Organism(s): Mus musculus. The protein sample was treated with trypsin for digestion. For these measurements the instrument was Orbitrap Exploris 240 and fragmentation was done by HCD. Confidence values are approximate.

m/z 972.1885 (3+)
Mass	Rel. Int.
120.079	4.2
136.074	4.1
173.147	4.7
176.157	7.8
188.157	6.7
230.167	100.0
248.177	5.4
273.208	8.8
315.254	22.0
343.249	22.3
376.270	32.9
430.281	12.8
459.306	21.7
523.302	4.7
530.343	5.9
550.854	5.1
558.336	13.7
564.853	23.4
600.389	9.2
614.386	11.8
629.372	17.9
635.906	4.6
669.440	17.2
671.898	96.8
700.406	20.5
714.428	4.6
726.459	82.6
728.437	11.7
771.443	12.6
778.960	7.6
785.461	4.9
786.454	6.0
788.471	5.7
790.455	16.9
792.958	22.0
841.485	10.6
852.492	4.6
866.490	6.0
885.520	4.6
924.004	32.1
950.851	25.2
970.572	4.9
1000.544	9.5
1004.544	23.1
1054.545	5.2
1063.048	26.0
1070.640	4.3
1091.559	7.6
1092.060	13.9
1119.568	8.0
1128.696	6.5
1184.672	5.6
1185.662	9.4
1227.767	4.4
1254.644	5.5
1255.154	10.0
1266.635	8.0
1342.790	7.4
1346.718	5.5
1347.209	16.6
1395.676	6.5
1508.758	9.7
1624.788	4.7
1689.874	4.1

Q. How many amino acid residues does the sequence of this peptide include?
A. Peptide length = 20 residues.

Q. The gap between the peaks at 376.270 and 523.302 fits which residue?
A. The residue matching the gap of 147.032 is methionine (M) with oxidation, residue mass 147.035.

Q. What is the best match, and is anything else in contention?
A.
* [TMT6plex]-ISQAAAK[TMT6plex]VDIEFDYDGPLM[Oxidation]K[TMT6plex] - 0.99

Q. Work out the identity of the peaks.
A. 120.079 (immonium F); 136.074 (immonium Y); 230.167 (cleaved tag); 315.254 (a1); 343.249 (b1); 376.270 (y1); 430.281 (b2); 459.306 (y2-CH4SO); 523.302 (y2); 530.343 (a3); 558.336 (b3); 564.853 (b7++); 614.386 (b8++); 629.372 (b4); 669.440 (y4-CH4SO); 671.898 (b9++); 700.406 (b5); 726.459 (y5-CH4SO); 728.437 (b10++); 771.443 (b6); 790.455 (y5); 792.958 (b11++); 841.485 (y6-CH4SO); 866.490 (b12++); 924.004 (b13++); 950.851 (p-CH4SO+++); 1004.544 (y7-CH4SO); 1063.048 (b15++); 1091.559 (b16++); 1092.060 (b16++ iso1); 1119.568 (y8-CH4SO); 1128.696 (b7); 1227.767 (b8); 1266.635 (y9-CH4SO); 1342.790 (b9); 1395.676 (y10-CH4SO); 1508.758 (y11-CH4SO)

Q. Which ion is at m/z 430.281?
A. That peak, m/z 430.281, is b2: the first 2 residues (IS), charge 1+.